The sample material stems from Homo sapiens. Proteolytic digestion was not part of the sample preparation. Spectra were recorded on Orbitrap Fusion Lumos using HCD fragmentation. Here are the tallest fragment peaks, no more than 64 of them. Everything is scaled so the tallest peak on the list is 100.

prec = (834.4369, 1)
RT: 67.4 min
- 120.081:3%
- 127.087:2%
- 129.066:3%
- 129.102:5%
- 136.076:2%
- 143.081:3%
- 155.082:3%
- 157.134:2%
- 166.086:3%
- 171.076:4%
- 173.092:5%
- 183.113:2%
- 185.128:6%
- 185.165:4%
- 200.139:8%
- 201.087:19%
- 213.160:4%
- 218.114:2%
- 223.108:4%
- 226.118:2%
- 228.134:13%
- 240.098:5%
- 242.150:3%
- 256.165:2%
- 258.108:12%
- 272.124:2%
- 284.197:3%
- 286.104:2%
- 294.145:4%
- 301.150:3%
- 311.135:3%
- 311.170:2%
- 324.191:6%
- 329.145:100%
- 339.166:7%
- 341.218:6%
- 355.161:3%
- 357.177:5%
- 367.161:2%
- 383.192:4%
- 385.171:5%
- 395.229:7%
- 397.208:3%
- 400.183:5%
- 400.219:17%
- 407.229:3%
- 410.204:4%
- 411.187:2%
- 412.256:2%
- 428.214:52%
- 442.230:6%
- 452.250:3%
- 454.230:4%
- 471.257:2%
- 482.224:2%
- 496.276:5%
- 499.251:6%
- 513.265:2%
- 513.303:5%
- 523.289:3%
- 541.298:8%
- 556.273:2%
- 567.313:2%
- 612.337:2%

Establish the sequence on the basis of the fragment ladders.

In neutral form, the 1+ precursor at m/z 834.4369 has a mass of 833.430 Da.

Stepping through the y ions from the C-terminus, beginning from water plus a proton (19.018):
y1 166.086: +147.068 = F
y2 223.108: +57.022 = G
y3 294.145: +71.037 = A
y4 407.229: +113.084 = L/I
Beyond the last y ion, up to the whole peptide (MH+): 427.21 = an open gap

b ions, from the N-terminus, starting at a proton (1.007):
b2 201.087: +200.080 = a gap (could be A + E, or C + P, in either order)
b3 329.145: +128.058 = Q
b4 428.214: +99.069 = V
b5 541.298: +113.084 = L/I
b6 612.337: +71.039 = A
The whole peptide (MH+ - H2O) lies 204.09 above the last b ion, matching a gap (could be F + G, in either order)

What the steps support is [200.080]QVLAGF; they leave the rest open. Any L could be I.

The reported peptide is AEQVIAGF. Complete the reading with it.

200.080 = AE (calculated 200.080)
Whole peptide: calculated 833.428 Da, measured 833.430.

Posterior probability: 99%
Assigned peaks: [(120.08, "immonium F"), (129.07, "AG internal"), (157.13, "IA-CO internal"), (166.09, "y1"), (173.09, "a2"), (185.13, "IA internal"), (185.17, "VI-CO internal"), (200.14, "QV-CO internal"), (201.09, "b2"), (213.16, "VI internal"), (223.11, "y2"), (228.13, "QV internal"), (240.10, "EQ-H2O internal"), (242.15, "IAG internal"), (258.11, "EQ internal"), (284.20, "VIA internal"), (294.15, "y3"), (301.15, "a3"), (329.15, "b3"), (339.17, "EQV-H2O internal"), (341.22, "QVI internal"), (357.18, "EQV internal"), (400.22, "a4"), (407.23, "y4"), (410.20, "b4-H2O"), (411.19, "b4-NH3"), (412.26, "QVIA internal"), (428.21, "b4"), (513.30, "a5"), (523.29, "b5-H2O"), (541.30, "b5"), (612.34, "b6")]